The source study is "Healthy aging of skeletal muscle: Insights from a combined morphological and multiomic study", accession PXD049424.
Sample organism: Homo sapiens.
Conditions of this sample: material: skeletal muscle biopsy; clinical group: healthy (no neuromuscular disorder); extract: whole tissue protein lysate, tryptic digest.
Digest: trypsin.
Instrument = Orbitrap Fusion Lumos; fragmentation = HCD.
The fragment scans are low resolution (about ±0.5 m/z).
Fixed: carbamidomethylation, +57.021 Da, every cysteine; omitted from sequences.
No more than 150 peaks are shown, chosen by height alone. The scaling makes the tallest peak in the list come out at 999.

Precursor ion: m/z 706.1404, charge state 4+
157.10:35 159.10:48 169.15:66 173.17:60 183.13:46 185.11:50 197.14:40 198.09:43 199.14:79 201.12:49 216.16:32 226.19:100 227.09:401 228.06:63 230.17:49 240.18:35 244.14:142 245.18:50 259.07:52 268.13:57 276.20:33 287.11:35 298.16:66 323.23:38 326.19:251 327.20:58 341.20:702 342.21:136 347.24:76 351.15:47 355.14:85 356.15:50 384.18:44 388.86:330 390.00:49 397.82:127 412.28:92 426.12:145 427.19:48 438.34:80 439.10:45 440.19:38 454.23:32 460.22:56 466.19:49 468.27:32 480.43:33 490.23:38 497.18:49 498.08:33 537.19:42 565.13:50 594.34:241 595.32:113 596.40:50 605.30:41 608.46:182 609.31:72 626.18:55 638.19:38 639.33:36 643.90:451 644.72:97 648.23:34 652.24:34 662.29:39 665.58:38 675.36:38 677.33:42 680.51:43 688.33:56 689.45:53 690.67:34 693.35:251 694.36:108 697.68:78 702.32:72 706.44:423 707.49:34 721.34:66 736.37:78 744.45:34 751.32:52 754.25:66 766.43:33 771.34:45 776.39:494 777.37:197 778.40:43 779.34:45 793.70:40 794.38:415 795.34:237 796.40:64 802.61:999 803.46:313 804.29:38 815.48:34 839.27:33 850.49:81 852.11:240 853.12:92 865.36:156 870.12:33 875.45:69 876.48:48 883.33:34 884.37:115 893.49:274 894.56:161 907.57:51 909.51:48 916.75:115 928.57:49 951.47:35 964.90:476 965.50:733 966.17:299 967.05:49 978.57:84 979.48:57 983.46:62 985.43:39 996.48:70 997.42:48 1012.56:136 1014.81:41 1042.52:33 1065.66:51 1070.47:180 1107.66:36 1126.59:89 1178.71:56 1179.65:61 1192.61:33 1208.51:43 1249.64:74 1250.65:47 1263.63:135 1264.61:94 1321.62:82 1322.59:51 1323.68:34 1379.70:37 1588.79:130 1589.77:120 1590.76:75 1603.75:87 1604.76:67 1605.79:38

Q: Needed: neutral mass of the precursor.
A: Take the m/z, subtract 1.00728, multiply what remains by 4, and you get 2820.532 Da.

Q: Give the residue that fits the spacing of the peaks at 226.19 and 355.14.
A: The residue mass of glutamate (E) is 129.04, which matches the gap of 128.95.

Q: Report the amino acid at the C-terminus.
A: Lysine, K.

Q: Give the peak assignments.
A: y2 = 244.14 | y3 = 341.20 | y4 = 412.28 | y6 = 608.46 | y8 = 850.49 | y9 = 978.57 | y11 = 1178.71 | y12 = 1249.64 | y15 = 1603.75 | y15++ = 802.61 | y16++ = 852.11 | y17++ = 916.75 | y18++ = 965.50 | y18+++ = 643.90 | b2 = 226.19 | b3 = 355.14 | b4 = 426.12 | b6 = 594.34 | b7 = 693.35 | b8 = 794.38 | b8++ = 397.82 | b9 = 893.49 | y2-NH3 = 227.09 | y3-H2O = 323.23 | b7-H2O = 675.36 | b8-H2O = 776.39 | b9-H2O = 875.45 | a2 = 198.09 | b4 iso1 = 427.19 | b6 iso1 = 595.32 | y6 iso1 = 609.31 | b7 iso1 = 694.36 | b8 iso1 = 795.34 | b9 iso1 = 894.56 | y9 iso1 = 979.48 | y12 iso1 = 1250.65 | y15 iso1 = 1604.76

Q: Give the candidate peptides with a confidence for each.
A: KPEAPAVTVPEVPQEAAEKEIPVAPPK
Conf.: 99%

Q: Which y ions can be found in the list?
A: y2, y3, y4, y6, y8, y9, y11, y12, y15, y16, y17 and y18.